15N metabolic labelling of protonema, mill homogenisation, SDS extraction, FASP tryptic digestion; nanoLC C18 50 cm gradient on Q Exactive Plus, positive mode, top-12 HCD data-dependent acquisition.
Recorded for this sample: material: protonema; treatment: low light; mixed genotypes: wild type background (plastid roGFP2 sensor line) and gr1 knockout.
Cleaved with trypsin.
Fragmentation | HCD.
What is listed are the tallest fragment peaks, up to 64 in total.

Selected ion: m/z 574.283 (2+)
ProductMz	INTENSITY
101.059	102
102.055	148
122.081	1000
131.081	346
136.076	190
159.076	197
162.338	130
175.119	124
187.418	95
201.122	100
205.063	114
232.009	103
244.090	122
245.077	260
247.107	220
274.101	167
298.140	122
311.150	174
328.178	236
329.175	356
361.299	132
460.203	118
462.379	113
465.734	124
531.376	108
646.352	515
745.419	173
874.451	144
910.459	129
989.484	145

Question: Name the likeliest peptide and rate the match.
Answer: SADEVTLEQR - 99%

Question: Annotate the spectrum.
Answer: immonium E 102.055; a2 131.081; b2 159.076; y1 175.119; b3 274.101; y5 646.352; y6 745.419; y7 874.451; y8 989.484

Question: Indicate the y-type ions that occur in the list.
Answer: y1, y5, y6, y7 and y8.

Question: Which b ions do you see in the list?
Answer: b2 and b3.